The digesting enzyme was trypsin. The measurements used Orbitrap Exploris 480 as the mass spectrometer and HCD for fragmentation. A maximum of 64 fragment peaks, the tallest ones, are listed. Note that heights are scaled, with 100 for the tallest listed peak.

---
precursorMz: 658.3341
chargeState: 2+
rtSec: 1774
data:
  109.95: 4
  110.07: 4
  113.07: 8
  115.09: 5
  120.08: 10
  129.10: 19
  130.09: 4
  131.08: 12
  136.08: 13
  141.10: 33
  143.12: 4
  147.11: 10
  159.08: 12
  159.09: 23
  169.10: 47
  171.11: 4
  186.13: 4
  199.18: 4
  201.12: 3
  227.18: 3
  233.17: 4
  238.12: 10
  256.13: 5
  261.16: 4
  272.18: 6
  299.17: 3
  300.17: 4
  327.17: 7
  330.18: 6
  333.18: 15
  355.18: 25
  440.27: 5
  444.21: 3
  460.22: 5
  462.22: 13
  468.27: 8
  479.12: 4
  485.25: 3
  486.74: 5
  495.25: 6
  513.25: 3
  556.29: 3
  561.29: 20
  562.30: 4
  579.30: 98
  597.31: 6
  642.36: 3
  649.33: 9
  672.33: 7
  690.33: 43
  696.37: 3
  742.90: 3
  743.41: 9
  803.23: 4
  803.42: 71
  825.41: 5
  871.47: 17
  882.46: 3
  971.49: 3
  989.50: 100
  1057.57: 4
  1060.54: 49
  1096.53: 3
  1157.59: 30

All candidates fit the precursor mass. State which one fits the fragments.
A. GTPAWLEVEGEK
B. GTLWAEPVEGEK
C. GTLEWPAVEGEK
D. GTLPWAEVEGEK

Answer: A
Matches (b and y ions) = 14 for A, 7 for B, 7 for C and 8 for D.

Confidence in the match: 0.99
Marked peaks:
y1: 147.11
y3: 333.18
y4: 462.22
y5: 561.29
y6: 690.33
y7: 803.42
y8: 989.50
y9: 1060.54
y10: 1157.59
y10++: 579.30
b2: 159.08
b3: 256.13
b4: 327.17
b5: 513.25
y1-H2O: 129.10
y1-NH3: 130.09
y4-H2O: 444.21
y6-H2O: 672.33
y8-H2O: 971.49
y8-NH3++: 486.74
b3-H2O: 238.12
a2: 131.08
a4: 299.17
parent-H2O++: 649.33
internal PA-CO: 141.10
internal PA: 169.10
internal WL-CO: 272.18
internal WL: 300.17
internal PAW: 355.18
internal PAWL: 468.27
internal PAWLE: 597.31
internal PAWLEV: 696.37
immonium W: 159.09